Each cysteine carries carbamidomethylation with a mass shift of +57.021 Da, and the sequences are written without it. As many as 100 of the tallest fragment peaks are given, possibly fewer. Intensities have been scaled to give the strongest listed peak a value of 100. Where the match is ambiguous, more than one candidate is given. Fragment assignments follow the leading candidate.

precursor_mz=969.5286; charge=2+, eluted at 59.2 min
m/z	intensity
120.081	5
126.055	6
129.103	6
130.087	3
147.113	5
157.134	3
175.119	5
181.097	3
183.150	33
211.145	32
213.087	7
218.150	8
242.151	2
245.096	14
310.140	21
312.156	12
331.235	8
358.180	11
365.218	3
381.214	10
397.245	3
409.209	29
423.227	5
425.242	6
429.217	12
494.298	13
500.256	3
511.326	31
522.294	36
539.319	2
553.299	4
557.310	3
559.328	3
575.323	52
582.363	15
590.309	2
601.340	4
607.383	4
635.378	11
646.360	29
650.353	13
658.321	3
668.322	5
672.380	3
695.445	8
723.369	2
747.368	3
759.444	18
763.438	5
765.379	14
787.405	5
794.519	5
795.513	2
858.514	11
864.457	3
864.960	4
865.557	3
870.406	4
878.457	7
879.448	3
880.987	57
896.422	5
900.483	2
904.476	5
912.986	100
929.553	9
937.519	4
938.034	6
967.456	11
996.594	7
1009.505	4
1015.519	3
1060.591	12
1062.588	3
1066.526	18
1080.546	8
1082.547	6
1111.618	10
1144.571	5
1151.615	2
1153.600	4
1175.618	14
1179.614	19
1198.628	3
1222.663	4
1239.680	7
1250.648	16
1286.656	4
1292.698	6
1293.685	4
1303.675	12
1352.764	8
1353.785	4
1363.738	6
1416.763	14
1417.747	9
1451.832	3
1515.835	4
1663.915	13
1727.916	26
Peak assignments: 912.986: y17(2+) | 880.987: y17-CH4SO(2+) | 575.323: y5 | 522.294: b5 | 183.150: a2 | 211.145: b2 | 511.326: y5-CH4SO | 409.209: int(PPDV) | 646.360: y6 | 1727.916: y16 | 310.140: int(PPD) | 1179.614: b11 | 759.444: y7 | 582.363: y6-CH4SO | 1175.618: y11 | 1416.763: y13 | 245.096: int(PM[+15.9949]) | 650.353: int(PPDVLQ) | 1663.915: y16-CH4SO | 494.298: a5 | 1303.675: y12 | 429.217: int(IAPM[+15.9949]) | 1060.591: y10 | 312.156: int(PDV) | 358.180: int(PM[+15.9949]L) | 858.514: y8 | 635.378: b6 | 1111.618: y11-CH4SO | 929.553: y9 | 695.445: y7-CH4SO | 331.235: y3 | 1352.764: y13-CH4SO | 218.150: y2 | 1080.546: b10 | 1239.680: y12-CH4SO | 213.087: int(PD) | 878.457: b8 | 996.594: y10-CH4SO | 129.103: y1-H2O | 425.242: int(PDVL) | 1292.698: b12 | 1363.738: b13 | 763.438: b7 | 147.113: y1 | 904.476: y17-NH3(2+) | 794.519: y8-CH4SO | 423.227: b4 | 668.322: int(PDVLQD) | 607.383: a6 | 1515.835: y14 | 864.960: y16(2+)+i | 1009.505: b9 | 553.299: int(PDVLQ) | 1286.656: y12-NH3 | 865.557: y9-CH4SO | 864.457: y16(2+) | 1451.832: y14-CH4SO | 130.087: y1-NH3 | 242.151: int(LQ) | 1151.615: a11
Best hit: IPPDVLQDMAVIAPM[+15.9949]LAK
Posterior probability: 0.99
PTMs: oxidation on M15 | Elemental formula: C87H148N20O25S2 | Calculated mass: 1937.0366 Da

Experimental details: The specimen is from Homo sapiens. The proteins underwent trypsin digestion. These are HCD spectra.